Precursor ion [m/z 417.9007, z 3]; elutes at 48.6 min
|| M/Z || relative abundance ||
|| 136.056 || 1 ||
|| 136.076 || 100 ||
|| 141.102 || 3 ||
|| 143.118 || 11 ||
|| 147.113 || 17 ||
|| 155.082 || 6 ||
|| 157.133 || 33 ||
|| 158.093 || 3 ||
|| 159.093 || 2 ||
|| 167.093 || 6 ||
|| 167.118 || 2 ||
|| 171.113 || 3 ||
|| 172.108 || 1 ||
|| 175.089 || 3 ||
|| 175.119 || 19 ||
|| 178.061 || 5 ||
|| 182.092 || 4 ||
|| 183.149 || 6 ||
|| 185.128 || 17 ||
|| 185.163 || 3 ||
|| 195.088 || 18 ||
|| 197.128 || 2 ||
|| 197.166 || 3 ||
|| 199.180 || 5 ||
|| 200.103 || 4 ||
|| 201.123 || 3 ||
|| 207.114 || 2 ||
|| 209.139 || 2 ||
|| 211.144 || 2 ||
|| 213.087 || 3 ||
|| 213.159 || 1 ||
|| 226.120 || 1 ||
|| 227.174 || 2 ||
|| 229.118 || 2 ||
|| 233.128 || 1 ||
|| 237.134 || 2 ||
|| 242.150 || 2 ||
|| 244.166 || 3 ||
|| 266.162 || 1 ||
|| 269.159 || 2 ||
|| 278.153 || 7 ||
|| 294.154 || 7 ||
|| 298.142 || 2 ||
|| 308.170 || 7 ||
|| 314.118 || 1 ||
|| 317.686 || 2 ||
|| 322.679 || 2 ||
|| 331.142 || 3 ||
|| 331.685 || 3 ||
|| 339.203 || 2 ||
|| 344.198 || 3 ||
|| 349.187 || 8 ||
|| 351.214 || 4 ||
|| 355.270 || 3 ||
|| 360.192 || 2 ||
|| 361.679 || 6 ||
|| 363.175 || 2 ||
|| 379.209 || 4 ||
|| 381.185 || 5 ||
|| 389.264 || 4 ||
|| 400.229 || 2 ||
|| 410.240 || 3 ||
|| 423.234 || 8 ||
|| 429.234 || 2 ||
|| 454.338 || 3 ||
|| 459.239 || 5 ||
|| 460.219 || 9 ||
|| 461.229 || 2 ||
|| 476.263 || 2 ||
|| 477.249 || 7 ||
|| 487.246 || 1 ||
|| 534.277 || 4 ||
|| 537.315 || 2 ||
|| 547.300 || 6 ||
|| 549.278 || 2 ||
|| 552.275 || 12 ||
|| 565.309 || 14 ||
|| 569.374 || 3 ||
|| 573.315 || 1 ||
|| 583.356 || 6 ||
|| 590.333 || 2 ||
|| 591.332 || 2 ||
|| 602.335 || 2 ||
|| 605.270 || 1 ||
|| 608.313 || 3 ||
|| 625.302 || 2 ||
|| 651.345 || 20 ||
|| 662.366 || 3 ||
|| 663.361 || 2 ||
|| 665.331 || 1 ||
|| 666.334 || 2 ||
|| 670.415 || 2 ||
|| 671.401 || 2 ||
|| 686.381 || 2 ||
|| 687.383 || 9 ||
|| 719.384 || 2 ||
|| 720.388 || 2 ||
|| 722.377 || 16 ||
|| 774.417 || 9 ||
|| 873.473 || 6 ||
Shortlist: {"ALGHVSPIQAMK": 0.99}
Modifications: none
Molecular formula: C55H94N16O15S
Precursor mass error: -0.2 ppm
Share of listed intensity explained: 35%
Bond coverage: 10 of 11
Measured neutral mass: 1250.680 Da
Peak identities:
- 147.113: y1
- 157.133: a2
- 167.118: b2-H2O
- 185.128: b2
- 242.150: b3
- 278.153: y2
- 294.154: int GHV
- 308.170: int LGH
- 322.679: b7-H2O++
- 331.142: int QAM
- 331.685: b7++
- 339.203: int PIQ
- 344.198: y6++
- 349.187: y3
- 351.214: a4
- 379.209: b4
- 381.185: int GHVS
- 410.240: int PIQA
- 459.239: y4-H2O
- 460.219: y4-NH3
- 477.249: y4
- 537.315: a6
- 547.300: b6-H2O
- 565.309: b6
- 590.333: y5
- 662.366: b7
- 687.383: y6
- 774.417: y7

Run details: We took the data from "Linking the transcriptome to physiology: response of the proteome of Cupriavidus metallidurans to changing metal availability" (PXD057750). organism=Cupriavidus metallidurans CH34. Conditions of this sample: medium: Tris-buffered mineral salt medium with sodium gluconate. The peptides come from proteins digested with trypsin. Mass spectrometer: Orbitrap Exploris 480. Fragmentation method: HCD.